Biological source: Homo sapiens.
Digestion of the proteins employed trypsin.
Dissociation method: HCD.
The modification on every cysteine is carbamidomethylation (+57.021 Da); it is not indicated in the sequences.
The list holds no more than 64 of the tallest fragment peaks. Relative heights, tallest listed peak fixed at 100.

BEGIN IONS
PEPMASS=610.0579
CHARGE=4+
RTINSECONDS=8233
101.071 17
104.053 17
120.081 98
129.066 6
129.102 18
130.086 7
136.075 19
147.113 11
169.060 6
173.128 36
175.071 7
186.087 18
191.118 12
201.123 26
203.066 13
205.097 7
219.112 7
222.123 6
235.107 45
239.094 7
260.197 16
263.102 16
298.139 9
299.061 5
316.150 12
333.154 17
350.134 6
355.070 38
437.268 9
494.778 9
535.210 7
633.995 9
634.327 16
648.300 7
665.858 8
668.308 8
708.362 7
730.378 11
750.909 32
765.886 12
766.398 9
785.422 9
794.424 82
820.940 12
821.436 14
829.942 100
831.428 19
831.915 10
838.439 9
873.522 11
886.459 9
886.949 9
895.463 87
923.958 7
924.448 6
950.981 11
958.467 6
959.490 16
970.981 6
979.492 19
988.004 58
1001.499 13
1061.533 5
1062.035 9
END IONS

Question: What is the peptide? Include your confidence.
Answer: ISDFGQMASGLNIDDRRATELK [0.99]

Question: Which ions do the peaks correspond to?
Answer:
- 147.113: y1
- 260.197: y2
- 873.522: y7
- 437.268: y7++
- 494.778: y8++
- 665.858: y11++
- 750.909: y13++
- 794.424: y14++
- 829.942: y15++
- 895.463: y16++
- 959.490: y17++
- 988.004: y18++
- 1061.533: y19++
- 201.123: b2
- 316.150: b3
- 648.300: b6
- 129.102: y1-H2O
- 130.086: y1-NH3
- 785.422: y14-H2O++
- 820.940: y15-H2O++
- 821.436: y15-NH3++
- 886.459: y16-H2O++
- 886.949: y16-NH3++
- 950.981: y17-NH3++
- 979.492: y18-NH3++
- 298.139: b3-H2O
- 173.128: a2
- 175.071: int SD-CO
- 186.087: int GQ
- 203.066: int SD
- 205.097: int FG
- 235.107: int DF-CO
- 263.102: int DF
- 333.154: int FGQ
- 350.134: int SDF
- 101.071: Q immonium
- 104.053: M immonium
- 120.081: F immonium
- 1062.035: y19++ isotope

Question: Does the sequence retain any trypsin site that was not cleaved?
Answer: Missed after R16 and R17; count 2.

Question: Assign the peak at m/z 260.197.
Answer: The ion y2 accounts for m/z 260.197: the last 2 residues (LK), charge 1+.